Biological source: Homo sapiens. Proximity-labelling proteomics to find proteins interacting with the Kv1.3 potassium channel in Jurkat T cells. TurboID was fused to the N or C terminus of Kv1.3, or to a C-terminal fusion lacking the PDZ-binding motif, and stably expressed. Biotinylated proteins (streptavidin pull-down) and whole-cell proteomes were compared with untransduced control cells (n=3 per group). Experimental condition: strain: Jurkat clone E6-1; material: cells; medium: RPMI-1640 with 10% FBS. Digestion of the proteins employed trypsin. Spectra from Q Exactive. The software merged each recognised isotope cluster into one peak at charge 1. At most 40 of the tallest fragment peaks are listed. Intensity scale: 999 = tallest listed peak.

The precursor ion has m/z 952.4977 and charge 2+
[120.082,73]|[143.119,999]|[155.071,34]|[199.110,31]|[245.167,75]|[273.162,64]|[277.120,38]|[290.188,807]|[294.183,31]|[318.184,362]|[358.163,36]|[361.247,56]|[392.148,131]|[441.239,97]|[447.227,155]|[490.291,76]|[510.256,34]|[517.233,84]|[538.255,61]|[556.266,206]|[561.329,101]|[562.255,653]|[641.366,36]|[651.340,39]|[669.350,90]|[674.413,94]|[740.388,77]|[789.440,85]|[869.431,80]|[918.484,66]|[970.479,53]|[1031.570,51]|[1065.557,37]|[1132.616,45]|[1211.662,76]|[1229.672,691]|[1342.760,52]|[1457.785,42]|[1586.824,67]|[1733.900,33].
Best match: [Carbamidomethyl]-IFEDIPTLEDLAETLK (90%)
Monoisotopic mass: 1902.9826 Da | Bonds covered: 13 of 15 | Neutral mass: 1902.981 Da
Peak identities: 143.12 -> a1, 290.19 -> a2, 1229.67 -> y11, 562.26 -> b4, 318.18 -> b2, 556.27 -> int PTLED, 447.23 -> b3, 392.15 -> int FED, 561.33 -> y5, 441.24 -> int PTLE, 674.41 -> y6, 669.35 -> int PTLEDL, 789.44 -> y7, 490.29 -> y4, 1211.66 -> y11-H2O, 120.08 -> imm F, 1586.82 -> y14, 918.48 -> y8, 361.25 -> y3, 1342.76 -> y12, 1031.57 -> y9, 1132.62 -> y10, 1457.79 -> y13, 277.12 -> int FE, 358.16 -> int EDI, 1733.90 -> y15, 199.11 -> int PT